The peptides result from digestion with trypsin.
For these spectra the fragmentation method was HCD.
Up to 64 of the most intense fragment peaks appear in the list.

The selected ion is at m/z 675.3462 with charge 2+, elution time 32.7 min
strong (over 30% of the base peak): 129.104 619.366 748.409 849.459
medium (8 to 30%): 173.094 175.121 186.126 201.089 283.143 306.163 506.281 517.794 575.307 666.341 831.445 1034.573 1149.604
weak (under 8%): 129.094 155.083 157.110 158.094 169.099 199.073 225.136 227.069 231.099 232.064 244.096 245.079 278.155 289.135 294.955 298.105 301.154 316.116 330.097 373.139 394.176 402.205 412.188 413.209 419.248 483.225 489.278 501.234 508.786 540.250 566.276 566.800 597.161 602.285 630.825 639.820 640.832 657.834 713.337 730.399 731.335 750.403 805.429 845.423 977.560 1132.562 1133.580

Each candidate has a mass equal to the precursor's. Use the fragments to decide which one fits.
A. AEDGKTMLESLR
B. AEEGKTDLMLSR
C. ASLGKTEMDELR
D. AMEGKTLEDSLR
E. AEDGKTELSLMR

E. Matched b and y ion counts: 15 for A, 8 for B, 2 for C, 2 for D and 19 for E.

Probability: 0.99
Fragment ions:
* 849.459 = y7
* 748.409 = y6
* 619.366 = y5
* 506.281 = y4
* 186.126 = int GK
* 575.307 = y10++
* 175.121 = y1
* 173.094 = a2
* 201.089 = b2
* 517.794 = y9++
* 1149.604 = y10
* 1034.573 = y9
* 831.445 = y7-H2O
* 666.341 = precursor-H2O++
* 306.163 = y2
* 977.560 = y8
* 301.154 = int DGK
* 419.248 = y3
* 508.786 = y9-H2O++
* 501.234 = b5
* 602.285 = b6
* 489.278 = y8++
* 289.135 = y2-NH3
* 316.116 = b3
* 630.825 = y11-H2O++
* 730.399 = y6-H2O
* 373.139 = b4
* 483.225 = b5-H2O
* 245.079 = int ED
* 158.094 = y1-NH3
* 157.110 = y1-H2O
* 402.205 = int DGKT
* 231.099 = int TE
* 227.069 = int ED-H2O
* 298.105 = b3-H2O
* 731.335 = b7